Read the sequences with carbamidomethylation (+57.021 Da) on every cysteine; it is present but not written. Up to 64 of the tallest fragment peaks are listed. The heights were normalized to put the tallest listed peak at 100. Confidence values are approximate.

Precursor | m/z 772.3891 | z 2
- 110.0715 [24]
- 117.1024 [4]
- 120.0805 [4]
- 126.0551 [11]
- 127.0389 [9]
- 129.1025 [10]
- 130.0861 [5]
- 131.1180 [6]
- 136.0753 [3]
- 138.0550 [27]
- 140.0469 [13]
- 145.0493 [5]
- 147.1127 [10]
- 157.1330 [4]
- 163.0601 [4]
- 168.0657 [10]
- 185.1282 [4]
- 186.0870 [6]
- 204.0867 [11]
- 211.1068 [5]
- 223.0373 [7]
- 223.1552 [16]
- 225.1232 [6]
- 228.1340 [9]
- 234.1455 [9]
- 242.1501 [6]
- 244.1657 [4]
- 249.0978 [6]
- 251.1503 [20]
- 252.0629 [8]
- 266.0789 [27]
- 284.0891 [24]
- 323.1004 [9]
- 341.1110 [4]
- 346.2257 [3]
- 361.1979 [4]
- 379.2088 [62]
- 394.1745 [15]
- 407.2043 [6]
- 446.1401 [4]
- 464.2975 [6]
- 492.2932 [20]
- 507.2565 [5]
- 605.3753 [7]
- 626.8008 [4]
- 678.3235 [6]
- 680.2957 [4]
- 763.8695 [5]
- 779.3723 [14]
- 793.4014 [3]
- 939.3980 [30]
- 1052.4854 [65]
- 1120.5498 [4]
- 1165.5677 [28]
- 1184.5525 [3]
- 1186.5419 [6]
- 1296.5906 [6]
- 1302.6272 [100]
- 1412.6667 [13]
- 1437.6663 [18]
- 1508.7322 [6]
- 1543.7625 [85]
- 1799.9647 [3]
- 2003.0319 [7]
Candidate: IQHILCTGNLCSK (99%)
Error: -0.7 ppm
Peak annotations: 1302.63 y11; 1543.76 precursor; 1052.49 y9; 379.21 b3; 939.40 y8; 1165.57 y10; 110.07 Imm-H; 492.29 b4; 251.15 int. HI; 223.16 int. HI-CO; 394.17 y3; 779.37 y7; 1412.67 y12-H2O; 147.11 y1; 129.10 y1-H2O; 234.15 y2; 228.13 int. NL; 605.38 b5; 242.15 b2; 678.32 y6; 464.30 a4; 225.12 b2-NH3; 507.26 y4; 763.87 precursor-NH3++; 130.09 y1-NH3; 361.20 b3-H2O

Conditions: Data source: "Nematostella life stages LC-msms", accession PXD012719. The sample derives from Nematostella vectensis. Enzyme used for proteolysis: trypsin. Instrument of acquisition: Q Exactive. Peaks come from MaxQuant's processed lists, in which most multiply charged fragments are given as 1+.